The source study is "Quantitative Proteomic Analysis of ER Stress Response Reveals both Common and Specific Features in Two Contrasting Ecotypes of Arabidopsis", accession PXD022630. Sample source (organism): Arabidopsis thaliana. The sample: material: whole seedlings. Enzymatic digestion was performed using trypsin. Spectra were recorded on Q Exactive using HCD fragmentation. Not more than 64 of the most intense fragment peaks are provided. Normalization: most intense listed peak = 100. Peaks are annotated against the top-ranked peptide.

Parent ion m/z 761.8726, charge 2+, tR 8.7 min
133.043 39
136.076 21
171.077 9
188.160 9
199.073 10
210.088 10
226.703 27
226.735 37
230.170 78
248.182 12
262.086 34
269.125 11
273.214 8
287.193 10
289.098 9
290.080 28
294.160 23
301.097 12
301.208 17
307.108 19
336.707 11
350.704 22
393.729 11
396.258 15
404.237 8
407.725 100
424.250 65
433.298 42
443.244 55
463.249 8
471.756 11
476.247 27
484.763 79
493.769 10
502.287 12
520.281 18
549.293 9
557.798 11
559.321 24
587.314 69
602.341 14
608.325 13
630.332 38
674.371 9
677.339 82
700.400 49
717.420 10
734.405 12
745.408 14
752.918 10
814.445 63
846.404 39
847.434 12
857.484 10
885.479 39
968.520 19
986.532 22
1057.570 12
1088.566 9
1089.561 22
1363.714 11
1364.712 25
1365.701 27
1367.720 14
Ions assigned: imm C(cam) at 133.04, imm Y at 136.08, tag ion at 230.17, b(1) at 287.19, y(2)-H2O at 290.08, a(2) at 396.26, b(2) at 424.25, b(6)++ at 443.24, b(7)-H2O++ at 484.76, b(7)++ at 493.77, b(8)-H2O++ at 520.28, b(9)++ at 557.80, a(3) at 559.32, b(3) at 587.31, b(10)++ at 608.33, b(4) at 700.40, b(5) at 814.45, a(6) at 857.48, b(6) at 885.48, b(7)-H2O at 968.52, b(7) at 986.53, b(8) at 1057.57
Match: (tmt)-GHYLNATAGTC(cam)E [99%]
Elemental formula: C61[13C]4H100N17[15N]O22S | Theoretical neutral mass: 1521.7085 Da | Share of listed intensity explained: 47% | Bonds covered: 10 of 11 | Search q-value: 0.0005 | Neutral mass: 1521.731 Da | Specificity: one end was not made by the enzyme | Stretches of unproven order: C11-E12